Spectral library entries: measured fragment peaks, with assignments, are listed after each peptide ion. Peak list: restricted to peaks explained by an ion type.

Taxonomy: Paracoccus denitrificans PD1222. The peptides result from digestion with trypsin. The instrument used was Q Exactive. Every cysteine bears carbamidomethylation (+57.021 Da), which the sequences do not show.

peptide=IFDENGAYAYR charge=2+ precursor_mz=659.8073
  102.056 / 4 = imm. E
  120.081 / 100 = imm. F
  136.076 / 6 = imm. Y
  158.093 / 4 = y1-NH3
  175.119 / 36 = y1
  233.165 / 94 = a2
  235.108 / 6 = int AY
  245.076 / 5 = int DE
  261.160 / 22 = b2
  263.103 / 23 = int FD
  338.184 / 6 = y2
  376.187 / 14 = b3
  409.218 / 9 = y3
  572.281 / 15 = y4
  643.320 / 6 = y5
  700.341 / 21 = y6
  797.357 / 5 = y7-NH3
  814.387 / 38 = y7
  925.419 / 5 = y8-H2O
  926.414 / 6 = y8-H2O M+1
  943.430 / 32 = y8
  1041.423 / 5 = y9-NH3
  1058.455 / 88 = y9
  1205.521 / 31 = y10
Estimated confidence: firm, 99%

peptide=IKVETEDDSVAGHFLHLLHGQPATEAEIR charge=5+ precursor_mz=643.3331
  229.118 / 14 = int VE
  231.098 / 12 = int ET
  242.187 / 31 = b2
  288.203 / 43 = y2
  323.149 / 6 = int HGQ
  341.255 / 11 = b3
  417.246 / 17 = y3
  434.729 / 10 = y8-H2O++
  443.737 / 18 = y8++
  488.284 / 62 = y4
  509.242 / 6 = b9++
  599.315 / 5 = y5-H2O
  604.805 / 6 = y11++
  617.326 / 43 = y5
  676.027 / 6 = y18+++
  699.707 / 17 = y19+++
  718.374 / 100 = y6
  732.725 / 7 = y20+++
  733.715 / 8 = b20+++
  761.736 / 5 = y21+++
  771.394 / 5 = y7-H2O
  776.401 / 39 = b21+++
  786.415 / 5 = y14++
  789.412 / 10 = y7
  815.412 / 7 = b7
  832.424 / 6 = b23+++
  868.455 / 14 = y8-H2O
  886.465 / 42 = y8
  916.486 / 7 = y16++
  930.447 / 14 = b8
  999.462 / 11 = b9-H2O
  1017.475 / 17 = b9
  1071.545 / 10 = y10
Estimated confidence: firm, 99%

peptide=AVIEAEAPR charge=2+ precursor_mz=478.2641
  70.066 / 1 = imm. P
  72.082 / 26 = imm. V
  86.097 / 100 = imm. L/I
  112.087 / 2 = imm. R-NH3
  143.118 / 72 = a2
  171.113 / 45 = b2
  175.119 / 6 = y1
  185.165 / 6 = int VI-CO
  201.087 / 3 = int EA
  213.160 / 2 = int VI
  215.139 / 24 = int IE-CO
  243.134 / 21 = int IE
  255.146 / 11 = y2-NH3
  272.172 / 8 = y2
  284.197 / 7 = b3
  314.172 / 3 = int IEA
  326.183 / 3 = y3-NH3
  343.209 / 16 = y3
  393.211 / 2 = y7++
  413.243 / 2 = b4
  472.252 / 14 = y4
  543.289 / 51 = y5
  654.319 / 6 = y6-H2O
  672.332 / 48 = y6
  785.415 / 37 = y7
Estimated confidence: firm, 99%

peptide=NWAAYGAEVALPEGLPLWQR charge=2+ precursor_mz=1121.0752
  159.092 / 3 = imm. W
  175.119 / 4 = y1
  273.136 / 16 = a2
  284.103 / 4 = b2-NH3
  301.129 / 28 = b2
  303.178 / 4 = y2
  355.141 / 4 = b3-NH3
  372.166 / 33 = b3
  426.180 / 5 = b4-NH3
  443.204 / 16 = b4
  489.259 / 3 = y3
  606.264 / 3 = b5
  646.266 / 3 = b6-NH3
  699.395 / 36 = y5
  717.302 / 3 = b7-NH3
  846.336 / 7 = b8-NH3
  863.369 / 3 = b8
  869.504 / 11 = y7
  945.415 / 3 = b9-NH3
  962.439 / 3 = b9
  1033.475 / 3 = b10
  1095.596 / 100 = y9
  1208.682 / 20 = y10
  1279.724 / 31 = y11
  1378.790 / 19 = y12
  1507.841 / 15 = y13
  1578.886 / 4 = y14
  1635.897 / 24 = y15
  1798.966 / 14 = y16
  1869.995 / 9 = y17
Estimated confidence: firm, 99%

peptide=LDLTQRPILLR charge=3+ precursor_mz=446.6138
  101.071 / 2 = imm. Q
  112.088 / 3 = imm. R-NH3
  158.093 / 5 = y1-NH3
  175.119 / 30 = y1
  187.144 / 3 = int LT-CO
  201.124 / 33 = a2
  215.139 / 2 = int LT
  229.119 / 23 = b2
  271.177 / 3 = y2-NH3
  288.202 / 2 = y2
  384.266 / 5 = y6++
  386.215 / 1 = int TQR
  401.288 / 3 = y3
  439.785 / 3 = y7-NH3++
  448.296 / 13 = y7++
  490.308 / 3 = y8-NH3++
  498.820 / 45 = y8++
  514.369 / 1 = y4
  546.357 / 7 = y9-H2O++
  555.362 / 100 = y9++
  603.869 / 11 = y10-H2O++
  611.425 / 19 = y5
  612.875 / 100 = y10++
  750.498 / 4 = y6-NH3
  878.556 / 3 = y7-NH3
  937.547 / 3 = b8
  979.605 / 3 = y8-NH3
  1022.631 / 1 = a9
  1050.624 / 3 = b9
Estimated confidence: firm, 99%